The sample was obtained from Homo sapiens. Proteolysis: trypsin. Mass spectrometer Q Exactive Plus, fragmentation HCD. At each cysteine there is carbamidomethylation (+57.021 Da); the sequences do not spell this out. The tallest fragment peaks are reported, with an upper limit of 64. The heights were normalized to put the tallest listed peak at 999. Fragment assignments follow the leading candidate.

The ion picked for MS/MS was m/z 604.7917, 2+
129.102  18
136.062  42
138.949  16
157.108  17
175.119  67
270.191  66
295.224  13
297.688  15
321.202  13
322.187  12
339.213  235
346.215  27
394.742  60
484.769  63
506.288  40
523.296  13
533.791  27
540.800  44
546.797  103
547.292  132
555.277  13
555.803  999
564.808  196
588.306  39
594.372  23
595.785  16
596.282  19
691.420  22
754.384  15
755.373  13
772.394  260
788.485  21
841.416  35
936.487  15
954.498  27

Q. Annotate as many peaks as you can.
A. 175.119 is y1; 588.306 is y5; 772.394 is y7; 270.191 is b2; 157.108 is y1-H2O; 754.384 is y7-H2O; 755.373 is y7-NH3; 841.416 is y8-H3PO4; 954.498 is y9-H3PO4; 339.213 is b3-H3PO4; 523.296 is b5-H3PO4; 936.487 is b9-H3PO4; 555.803 is parent-H3PO4^2+; 595.785 is parent-H2O^2+; 596.282 is parent-NH3^2+

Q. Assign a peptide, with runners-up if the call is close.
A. RLS(ph)PSPTSQR
Conf.: firm